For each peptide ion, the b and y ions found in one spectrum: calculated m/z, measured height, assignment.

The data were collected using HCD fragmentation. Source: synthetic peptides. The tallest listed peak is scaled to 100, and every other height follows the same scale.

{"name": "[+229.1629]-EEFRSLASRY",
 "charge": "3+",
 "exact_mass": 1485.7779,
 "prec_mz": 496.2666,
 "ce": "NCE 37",
 "peak_list": [[182.081, 11, "y1"], [359.213, 35, "b1"], [396.216, 21, "b4^2"], [425.214, 13, "y3"], [439.732, 10, "b5^2"], [488.255, 100, "b2"], [500.272, 56, "y8^2"], [531.793, 23, "b7^2"], [564.793, 10, "y9^2"], [575.309, 21, "b8^2"], [609.336, 24, "y5"], [635.324, 22, "b3"], [653.359, 6, "b9^2"], [696.367, 53, "y6"]]}

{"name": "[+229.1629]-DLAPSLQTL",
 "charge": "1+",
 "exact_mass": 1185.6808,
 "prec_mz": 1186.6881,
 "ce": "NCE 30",
 "peak_list": [[345.197, 15, "b1"], [361.208, 2, "y3"], [458.281, 25, "b2"], [529.318, 100, "b3"], [626.371, 5, "b4"], [658.377, 28, "y6"], [713.403, 16, "b5"], [729.414, 6, "y7"], [826.487, 25, "b6"], [842.498, 2, "y8"], [954.546, 28, "b7"], [1055.593, 13, "b8"]]}

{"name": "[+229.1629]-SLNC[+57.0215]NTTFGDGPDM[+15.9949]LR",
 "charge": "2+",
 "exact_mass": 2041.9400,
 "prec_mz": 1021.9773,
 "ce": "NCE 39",
 "peak_list": [[175.119, 80, "y1"], [288.203, 27, "y2"], [317.202, 100, "b1"], [430.286, 50, "b2"], [435.238, 20, "y3"], [544.329, 53, "b3"], [704.360, 60, "b4"], [818.403, 40, "b5"], [919.451, 37, "b6"], [1020.498, 30, "b7"], [1167.567, 10, "b8"], [1224.588, 7, "b9"], [1339.615, 33, "b10"], [1608.716, 3, "b13"]]}

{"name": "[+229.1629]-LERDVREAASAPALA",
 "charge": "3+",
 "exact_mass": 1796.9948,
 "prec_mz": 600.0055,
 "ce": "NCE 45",
 "peak_list": [[203.139, 55, "y2"], [314.703, 6, "b3^2"], [343.254, 23, "b1"], [372.216, 20, "b4^2"], [472.297, 34, "b2"], [499.801, 20, "b6^2"], [564.322, 21, "b7^2"], [599.841, 25, "b8^2"], [628.398, 14, "b3"], [635.359, 41, "b9^2"], [663.860, 23, "y13^2"], [678.875, 100, "b10^2"], [714.394, 46, "b11^2"], [743.425, 80, "b4"], [762.920, 38, "b12^2"], [798.439, 10, "b13^2"]]}

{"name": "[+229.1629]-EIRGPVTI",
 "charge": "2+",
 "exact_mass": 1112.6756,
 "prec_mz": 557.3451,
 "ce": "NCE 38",
 "peak_list": [[132.102, 29, "y1"], [233.150, 100, "y2"], [343.213, 29, "b4^2"], [359.213, 63, "b1"], [391.740, 13, "b5^2"], [441.274, 23, "b6^2"], [472.297, 77, "b2"], [486.292, 10, "y5"], [491.798, 58, "b7^2"], [628.398, 25, "b3"], [642.393, 21, "y6"], [755.477, 62, "y7"]]}